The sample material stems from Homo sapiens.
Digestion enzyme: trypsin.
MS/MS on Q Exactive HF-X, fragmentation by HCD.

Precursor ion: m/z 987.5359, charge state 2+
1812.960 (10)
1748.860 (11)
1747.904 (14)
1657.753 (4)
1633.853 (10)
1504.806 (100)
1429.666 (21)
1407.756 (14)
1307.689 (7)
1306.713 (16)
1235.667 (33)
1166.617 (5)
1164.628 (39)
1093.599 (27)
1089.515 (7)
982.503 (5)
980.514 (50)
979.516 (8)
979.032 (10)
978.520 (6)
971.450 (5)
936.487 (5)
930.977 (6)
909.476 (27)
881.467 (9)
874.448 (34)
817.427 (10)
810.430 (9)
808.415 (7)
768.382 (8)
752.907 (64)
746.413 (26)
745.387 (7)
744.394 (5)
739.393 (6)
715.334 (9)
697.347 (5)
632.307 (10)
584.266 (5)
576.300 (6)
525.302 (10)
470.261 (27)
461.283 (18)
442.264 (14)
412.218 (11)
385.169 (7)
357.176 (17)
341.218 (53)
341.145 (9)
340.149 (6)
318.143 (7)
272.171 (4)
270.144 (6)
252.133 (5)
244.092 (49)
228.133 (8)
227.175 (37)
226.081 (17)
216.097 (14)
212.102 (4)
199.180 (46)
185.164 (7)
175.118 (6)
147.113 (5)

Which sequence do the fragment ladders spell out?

The precursor at m/z 987.5359, charge 2+, has a neutral mass of 1973.057 Da.

y series, read from the C-terminus, starting from water plus a proton (19.018):
y1 147.113: +128.095 = K
y ion 461.283: +314.170 = possibly K + W
y ion 576.300: +115.017 = D
y ion 746.413: +170.113 = possibly A + V, or G + L/I
y ion 909.476: +163.063 = Y
y ion 980.514: +71.038 = A
y ion 1093.599: +113.085 = L/I
y ion 1164.628: +71.029 = A
y ion 1235.667: +71.039 = A
y ion 1306.713: +71.046 = A
y ion 1407.756: +101.043 = T
y ion 1504.806: +97.050 = P
y ion 1633.853: +129.047 = E
y ion 1747.904: +114.051 = N
What remains between the final y ion and the whole peptide (MH+)? 226.16 = possibly L/I + L/I

With a proton (1.007) as the starting point, the b ladder from the N-terminus reads:
b2 227.175: +226.168 = possibly L/I + L/I
b3 341.218: +114.043 = N
b4 470.261: +129.043 = E
b ion 739.393: +269.132 = residues not identified by this step
b ion 810.430: +71.037 = A
b ion 881.467: +71.037 = A

Putting the steps together: [gap 226.168]NEPTAAALAY[gap 170.113]D[gap 314.170]K. This is not a full sequence. L = Leu or Ile.

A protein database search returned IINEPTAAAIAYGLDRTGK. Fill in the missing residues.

II weighs 226.168, for the gap of 226.168.
GL weighs 170.106, for the gap of 170.113.
RTG weighs 314.170, for the gap of 314.170.
Whole peptide: calculated 1973.058 Da, measured 1973.057.

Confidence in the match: 99%
Fragment matches: y1 (147.11); y4 (461.28); y5 (576.30); y7 (746.41); y8 (909.48); y9 (980.51); y10 (1093.60); y11 (1164.63); y12 (1235.67); y13 (1306.71); y14 (1407.76); y15 (1504.81); y15++ (752.91); y16 (1633.85); y16++ (817.43); y17 (1747.90); y17++ (874.45); y18++ (930.98); b2 (227.18); b3 (341.22); b4 (470.26); b7 (739.39); b8 (810.43); b9 (881.47); y15-NH3++ (744.39); y16-H2O++ (808.42); a2 (199.18); a4 (442.26); parent-H2O++ (978.52); parent-NH3++ (979.03); int(NE-CO) (216.10); int(NE-H2O) (226.08); int(IN) (228.13); int(NE) (244.09); int(PTA-H2O) (252.13); int(PTA) (270.14); int(NEP) (341.15); int(INE) (357.18); int(PTAAA) (412.22); int(PTAAAI) (525.30)